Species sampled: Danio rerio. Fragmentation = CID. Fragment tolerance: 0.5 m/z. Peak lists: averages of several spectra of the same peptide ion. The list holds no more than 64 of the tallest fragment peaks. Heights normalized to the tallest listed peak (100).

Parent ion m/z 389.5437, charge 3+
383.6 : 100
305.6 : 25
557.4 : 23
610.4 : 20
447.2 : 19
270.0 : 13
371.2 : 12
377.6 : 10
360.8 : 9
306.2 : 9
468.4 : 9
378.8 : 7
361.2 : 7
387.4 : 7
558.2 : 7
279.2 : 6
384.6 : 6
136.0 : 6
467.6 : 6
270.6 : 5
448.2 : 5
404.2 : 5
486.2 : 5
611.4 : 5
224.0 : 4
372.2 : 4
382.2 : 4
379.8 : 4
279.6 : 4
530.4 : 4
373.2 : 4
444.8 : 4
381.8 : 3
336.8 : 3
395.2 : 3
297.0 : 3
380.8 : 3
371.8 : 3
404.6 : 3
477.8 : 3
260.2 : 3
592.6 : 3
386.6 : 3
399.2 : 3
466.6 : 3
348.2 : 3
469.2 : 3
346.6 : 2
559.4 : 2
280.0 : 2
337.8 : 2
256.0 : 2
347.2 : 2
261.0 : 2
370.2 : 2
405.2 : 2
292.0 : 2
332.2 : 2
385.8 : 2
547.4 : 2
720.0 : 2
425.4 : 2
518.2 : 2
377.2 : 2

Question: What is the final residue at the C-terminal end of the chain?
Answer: The residue is lysine (K).

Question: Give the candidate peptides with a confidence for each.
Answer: RLESAYSVNK
Match probability: 0.99

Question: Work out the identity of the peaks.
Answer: 383.6 = p-H2O+++, 305.6 = y5++, 557.4 = b5, 610.4 = y5, 447.2 = y4, 371.2 = a3, 360.8 = b6++, 468.4 = b4-H2O, 448.2 = y4 M+1, 486.2 = b4, 611.4 = y5 M+1, 399.2 = b3, 469.2 = b4-H2O M+1

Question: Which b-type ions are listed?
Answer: b3, b4, b5 and b6.